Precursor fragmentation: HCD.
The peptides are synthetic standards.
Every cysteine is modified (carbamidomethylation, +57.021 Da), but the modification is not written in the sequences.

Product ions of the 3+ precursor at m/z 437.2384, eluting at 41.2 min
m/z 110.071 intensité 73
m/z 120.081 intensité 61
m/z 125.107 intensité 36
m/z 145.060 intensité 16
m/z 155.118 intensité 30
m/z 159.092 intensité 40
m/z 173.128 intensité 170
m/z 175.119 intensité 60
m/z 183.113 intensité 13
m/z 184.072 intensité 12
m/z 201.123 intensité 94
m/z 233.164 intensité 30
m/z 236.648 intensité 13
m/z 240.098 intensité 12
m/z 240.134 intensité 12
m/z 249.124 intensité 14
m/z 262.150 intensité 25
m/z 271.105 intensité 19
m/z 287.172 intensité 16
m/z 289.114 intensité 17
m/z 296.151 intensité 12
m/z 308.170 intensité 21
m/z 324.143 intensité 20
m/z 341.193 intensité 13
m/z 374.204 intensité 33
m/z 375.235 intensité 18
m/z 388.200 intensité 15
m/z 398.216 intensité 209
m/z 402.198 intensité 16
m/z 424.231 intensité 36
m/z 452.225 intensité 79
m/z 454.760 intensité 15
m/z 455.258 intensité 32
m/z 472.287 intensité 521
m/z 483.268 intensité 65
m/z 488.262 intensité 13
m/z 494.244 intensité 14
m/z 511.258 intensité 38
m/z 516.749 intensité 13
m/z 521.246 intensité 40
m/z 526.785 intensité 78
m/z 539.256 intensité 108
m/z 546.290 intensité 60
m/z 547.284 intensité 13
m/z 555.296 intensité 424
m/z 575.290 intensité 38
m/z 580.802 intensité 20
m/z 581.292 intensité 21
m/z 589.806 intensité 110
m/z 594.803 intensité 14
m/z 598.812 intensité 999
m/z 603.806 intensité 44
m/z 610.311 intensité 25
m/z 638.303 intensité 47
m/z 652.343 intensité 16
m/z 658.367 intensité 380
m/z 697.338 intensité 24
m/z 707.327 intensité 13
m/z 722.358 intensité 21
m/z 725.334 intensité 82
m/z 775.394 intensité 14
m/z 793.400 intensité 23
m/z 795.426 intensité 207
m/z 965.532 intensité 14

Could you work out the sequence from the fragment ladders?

The neutral mass is 1308.693 Da for the 3+ precursor at m/z 437.2384.

y ladder from the C-terminus, baseline water + proton = 19.018:
y1 175.119: +156.101 = R
y2 262.150: +87.031 = S
y3 375.235: +113.085 = L/I
y4 472.287: +97.052 = P
y5 658.367: +186.080 = W
y6 795.426: +137.059 = H
y8 965.532: +170.106 = a gap that may be A + V, or G + L/I (this step gives no order)
From the end of the y ladder to the whole peptide (MH+): 344.17 = an unresolved gap

b ladder (N-terminus first), start = proton (1.007):
b2 201.123: +200.116 = a gap that may be L/I + S, or T + V (this step gives no order)
b 402.198: +201.075 = a gap that may be N + S (this step gives no order)
b 652.343: +250.145 = a gap that may be H + L/I (this step gives no order)

Across the two ladders, b 201.123 to the complement of y 965.532: 144.05 = a gap that may be G + S (this step gives no order)
Across the two ladders, b 402.198 to the complement of y 965.532: 57.02 = G
Across the two ladders, b 402.198 to the complement of y 795.426: 113.08 = L/I

The steps fix <200.116><144.05>GLHWPLSR, where a mass stands for residues that they leave open. L stands for leucine or isoleucine, which have the same mass.

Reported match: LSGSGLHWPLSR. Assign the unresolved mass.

LS accounts for the 200.116 gap (calc. 200.116).
GS accounts for the 144.05 gap (calc. 144.053).
Total: 1308.694 Da calculated, 1308.693 Da from the precursor.

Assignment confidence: almost certain
Interpreted peaks: {"110.071": "immonium H", "145.060": "internal-SG", "159.092": "immonium W", "173.128": "a2", "175.119": "y1", "183.113": "b2-H2O", "201.123": "b2", "236.648": "y4^2", "240.134": "b3-H2O", "262.150": "y2", "289.114": "internal-SGSG", "296.151": "internal-HW-CO", "308.170": "internal-GLH", "324.143": "internal-HW", "374.204": "a5", "375.235": "y3", "398.216": "y6^2", "402.198": "b5", "454.760": "y7^2", "455.258": "y4-NH3", "472.287": "y4", "483.268": "y8^2", "526.785": "y9^2", "546.290": "y10-H2O^2", "555.296": "y10^2", "589.806": "y11-H2O^2", "598.812": "y11^2", "652.343": "b7", "658.367": "y5", "795.426": "y6", "965.532": "y8"}